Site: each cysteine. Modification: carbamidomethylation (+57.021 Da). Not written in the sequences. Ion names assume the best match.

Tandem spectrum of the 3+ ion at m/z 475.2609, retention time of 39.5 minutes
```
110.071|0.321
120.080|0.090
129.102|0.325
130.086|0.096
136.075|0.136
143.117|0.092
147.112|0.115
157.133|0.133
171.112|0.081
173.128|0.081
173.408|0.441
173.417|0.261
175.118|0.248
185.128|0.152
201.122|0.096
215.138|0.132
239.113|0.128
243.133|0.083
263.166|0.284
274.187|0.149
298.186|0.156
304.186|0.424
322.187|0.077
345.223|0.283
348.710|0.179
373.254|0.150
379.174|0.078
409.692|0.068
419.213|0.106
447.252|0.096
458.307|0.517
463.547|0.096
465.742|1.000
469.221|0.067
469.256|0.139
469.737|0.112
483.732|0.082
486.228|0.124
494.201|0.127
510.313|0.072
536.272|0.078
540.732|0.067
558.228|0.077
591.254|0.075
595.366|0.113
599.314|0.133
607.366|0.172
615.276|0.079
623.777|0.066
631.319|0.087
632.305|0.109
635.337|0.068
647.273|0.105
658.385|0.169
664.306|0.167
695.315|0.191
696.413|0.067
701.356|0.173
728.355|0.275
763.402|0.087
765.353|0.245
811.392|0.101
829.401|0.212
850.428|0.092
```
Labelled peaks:
175.118,y1+ +R
274.187,y2+ +V
345.223,y3+ +A
458.307,y4+ +I
595.366,y5+ +H
298.186,y5++
696.413,y6+ +T
348.710,y6++
486.228,b4+
599.314,b5+ +I
728.355,b6+ +E
829.401,b7+ +T
483.732,b8++ +H
811.392,b7-H2O+
469.256,p-H2O+++
322.187,internal-HIA
110.071,imm. H
Possible identities:
1. AREEIETHIAVR	0.99
Intensity explained: 31%; Bonds covered: 8 of 11; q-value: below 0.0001; Protein's organism: Homo sapiens; Measured neutral mass: 1422.761 Da; Order taken from the database: A1-E4

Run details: The specimen is from Homo sapiens. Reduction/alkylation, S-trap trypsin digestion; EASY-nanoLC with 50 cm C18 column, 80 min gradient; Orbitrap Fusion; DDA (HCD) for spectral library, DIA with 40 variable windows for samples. The proteins underwent trypsin digestion. MS instrument: Orbitrap Fusion | fragmentation: HCD.